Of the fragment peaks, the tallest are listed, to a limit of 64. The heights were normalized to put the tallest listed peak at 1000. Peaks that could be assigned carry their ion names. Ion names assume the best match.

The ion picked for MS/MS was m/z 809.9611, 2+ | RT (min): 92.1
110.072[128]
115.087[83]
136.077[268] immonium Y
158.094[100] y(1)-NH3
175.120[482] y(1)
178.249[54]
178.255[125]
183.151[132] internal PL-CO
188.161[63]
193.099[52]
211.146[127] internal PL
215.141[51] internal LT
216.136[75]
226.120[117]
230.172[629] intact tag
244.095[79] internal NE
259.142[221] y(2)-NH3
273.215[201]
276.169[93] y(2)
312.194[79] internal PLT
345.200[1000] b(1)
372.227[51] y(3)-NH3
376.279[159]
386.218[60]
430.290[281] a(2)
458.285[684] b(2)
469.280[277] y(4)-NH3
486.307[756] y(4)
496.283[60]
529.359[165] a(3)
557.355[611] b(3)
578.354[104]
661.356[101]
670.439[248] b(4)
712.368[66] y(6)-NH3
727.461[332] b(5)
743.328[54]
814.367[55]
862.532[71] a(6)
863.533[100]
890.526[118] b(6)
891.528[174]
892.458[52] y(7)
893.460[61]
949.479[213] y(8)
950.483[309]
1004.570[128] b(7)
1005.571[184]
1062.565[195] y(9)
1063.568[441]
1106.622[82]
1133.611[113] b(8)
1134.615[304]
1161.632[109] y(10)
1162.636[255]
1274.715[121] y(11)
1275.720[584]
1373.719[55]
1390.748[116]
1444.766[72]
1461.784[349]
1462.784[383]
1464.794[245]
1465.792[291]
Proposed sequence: [+229.1629]-DLVLGYNEPLTR, 99%
PTMs: a TMT 6/10/11-plex tag on the N-terminus | Chemical formula: C70[13C]4H120N17[15N]O22 | Precursor mass error: +9.1 ppm | Cleavages seen: 10 of 11 | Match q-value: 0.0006 | Source protein: ABC transporter related (Dhaf_3134, B8G096) | Measured neutral mass: 1617.908 Da

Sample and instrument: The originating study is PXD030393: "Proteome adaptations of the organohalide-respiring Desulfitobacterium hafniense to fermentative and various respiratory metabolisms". The biological material was derived from Desulfitobacterium hafniense DCB-2. For digestion, trypsin was used. These are HCD spectra acquired on Orbitrap Fusion Lumos.